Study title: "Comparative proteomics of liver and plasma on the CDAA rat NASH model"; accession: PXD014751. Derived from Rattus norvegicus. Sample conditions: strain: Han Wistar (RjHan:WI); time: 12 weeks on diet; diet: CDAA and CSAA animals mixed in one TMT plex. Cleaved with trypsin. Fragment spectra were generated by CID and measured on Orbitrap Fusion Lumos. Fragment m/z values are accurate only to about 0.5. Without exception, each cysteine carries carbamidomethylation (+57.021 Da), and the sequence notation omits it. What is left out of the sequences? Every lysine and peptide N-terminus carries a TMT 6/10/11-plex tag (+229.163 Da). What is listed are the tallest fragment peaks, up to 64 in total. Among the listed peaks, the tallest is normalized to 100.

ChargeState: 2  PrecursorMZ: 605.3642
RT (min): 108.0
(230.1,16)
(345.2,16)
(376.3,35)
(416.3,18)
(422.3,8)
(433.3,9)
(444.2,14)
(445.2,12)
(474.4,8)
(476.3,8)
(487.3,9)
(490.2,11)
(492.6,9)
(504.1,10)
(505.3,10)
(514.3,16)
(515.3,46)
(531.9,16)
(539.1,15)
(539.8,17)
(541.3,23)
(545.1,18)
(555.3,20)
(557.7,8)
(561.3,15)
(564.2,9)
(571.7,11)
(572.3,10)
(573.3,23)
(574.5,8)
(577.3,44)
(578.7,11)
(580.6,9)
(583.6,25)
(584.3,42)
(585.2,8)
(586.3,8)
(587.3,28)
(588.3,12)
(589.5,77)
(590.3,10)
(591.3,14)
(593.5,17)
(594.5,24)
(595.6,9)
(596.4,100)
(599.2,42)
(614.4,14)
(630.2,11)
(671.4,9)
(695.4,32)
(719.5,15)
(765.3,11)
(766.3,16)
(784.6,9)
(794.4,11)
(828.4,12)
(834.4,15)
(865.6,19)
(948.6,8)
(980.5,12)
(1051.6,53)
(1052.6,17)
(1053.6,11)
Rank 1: DAVVGYK
Estimated confidence: confident
Also possible: none
Share of listed intensity explained: 19%; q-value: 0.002; Observed mass: 1208.714 Da; Termini: one end was not made by the enzyme
Assigned peaks:
mz,ion
345.2,b1
376.3,y1
416.3,b2
433.3,y6^2+
487.3,a3
515.3,b3
614.4,b4
671.4,b5
695.4,y4
794.4,y5
834.4,b6
865.6,y6